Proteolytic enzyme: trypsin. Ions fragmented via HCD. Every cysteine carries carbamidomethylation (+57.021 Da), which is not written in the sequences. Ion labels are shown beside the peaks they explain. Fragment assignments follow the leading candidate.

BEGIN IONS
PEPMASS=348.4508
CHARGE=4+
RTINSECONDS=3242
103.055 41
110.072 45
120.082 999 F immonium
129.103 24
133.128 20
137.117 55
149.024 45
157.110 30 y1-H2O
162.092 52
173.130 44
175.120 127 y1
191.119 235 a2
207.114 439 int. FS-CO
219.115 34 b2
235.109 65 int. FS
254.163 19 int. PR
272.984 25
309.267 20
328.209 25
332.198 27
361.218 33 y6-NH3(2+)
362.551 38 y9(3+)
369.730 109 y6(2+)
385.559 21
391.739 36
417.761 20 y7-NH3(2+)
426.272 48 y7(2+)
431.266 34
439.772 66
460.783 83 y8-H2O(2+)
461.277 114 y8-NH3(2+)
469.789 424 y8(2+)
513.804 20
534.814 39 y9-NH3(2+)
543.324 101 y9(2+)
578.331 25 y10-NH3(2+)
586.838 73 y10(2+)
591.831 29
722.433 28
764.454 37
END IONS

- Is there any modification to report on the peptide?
  The answer is no.

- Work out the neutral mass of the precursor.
  1389.774 Da, from (m/z − 1.00728) × 4.

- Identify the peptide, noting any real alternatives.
  AFSFSLPRPGRR
Confidence in the match: 0.99
Other candidates: n/a

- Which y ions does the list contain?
  y1, y6, y7, y8, y9 and y10.

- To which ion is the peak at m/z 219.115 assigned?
  The ion observed at m/z 219.115 is b2. It represents the first 2 residues (AF), charge 1+.

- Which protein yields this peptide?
  RAS guanyl-releasing protein 2 (RASGRP2, Q7LDG7), residues 574 to 585.